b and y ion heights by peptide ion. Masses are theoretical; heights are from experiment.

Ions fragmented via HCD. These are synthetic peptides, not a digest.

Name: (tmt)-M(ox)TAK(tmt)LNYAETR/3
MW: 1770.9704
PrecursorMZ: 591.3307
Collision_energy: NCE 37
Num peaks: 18
175.119 28 y1
276.167 100 y2
377.206 3 b1
405.209 2 y3
453.778 5 b4++
476.246 4 y4
478.253 1 b2
510.320 4 b5++
567.341 10 b6++
612.351 4 y8++
639.310 5 y5
647.869 81 y9++
648.873 26 b7++
684.391 7 b8++
698.393 24 y10++
748.913 15 b9++
753.353 4 y6
866.437 6 y7

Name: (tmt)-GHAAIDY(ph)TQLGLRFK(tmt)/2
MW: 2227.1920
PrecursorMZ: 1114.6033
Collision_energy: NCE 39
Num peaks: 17
287.192 48 b1
376.276 31 y1
424.251 99 b2
495.288 100 b3
523.344 21 y2
566.325 79 b4
679.409 33 b5
717.889 9 y9++
792.529 7 y4
794.436 70 b6
849.551 20 y5
902.982 8 y13++
962.635 15 y6
971.511 10 y14++
1090.693 7 y7
1191.741 9 y8
1434.771 9 y9

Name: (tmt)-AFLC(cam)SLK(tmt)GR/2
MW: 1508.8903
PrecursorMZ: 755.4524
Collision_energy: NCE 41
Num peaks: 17
175.119 42 y1
232.140 14 y2
301.207 100 b1
448.276 84 b2
561.360 41 b3
589.398 12 y3
605.352 9 y8++
639.886 12 b7++
668.397 15 b8++
702.482 15 y4
721.390 33 b4
789.514 29 y5
808.422 45 b5
921.507 29 b6
949.545 43 y6
1062.629 36 y7
1209.698 57 y8

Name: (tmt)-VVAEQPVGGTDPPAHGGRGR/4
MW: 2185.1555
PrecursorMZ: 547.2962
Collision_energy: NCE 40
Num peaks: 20
175.119 2 y1
232.140 1 y2
320.175 2 y6++
329.239 9 b1
355.694 2 y7++
404.220 18 y8++
428.307 16 b2
445.229 1 y14+++
452.747 100 y9++
499.344 26 b3
502.284 2 y5
617.805 7 y13++
628.387 25 b4
639.343 2 y6
667.340 2 y14++
710.380 2 y7
715.866 2 y15++
756.445 22 b5
807.433 3 y8
904.486 5 y9

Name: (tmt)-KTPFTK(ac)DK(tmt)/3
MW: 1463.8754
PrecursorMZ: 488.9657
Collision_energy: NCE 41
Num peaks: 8
331.208 2 y3++
376.276 100 y1
459.313 11 b2
491.303 98 y2
545.311 2 b7++
661.408 4 y3
703.434 3 b4
762.456 3 y4

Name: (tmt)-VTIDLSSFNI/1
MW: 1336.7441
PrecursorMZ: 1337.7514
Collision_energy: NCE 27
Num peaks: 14
329.239 23 b1
393.213 1 y3
430.286 20 b2
480.245 1 y4
543.370 33 b3
567.277 1 y5
658.397 100 b4
680.361 1 y6
771.481 65 b5
858.513 56 b6
945.545 43 b7
1009.520 3 y9
1092.614 40 b8
1206.657 44 b9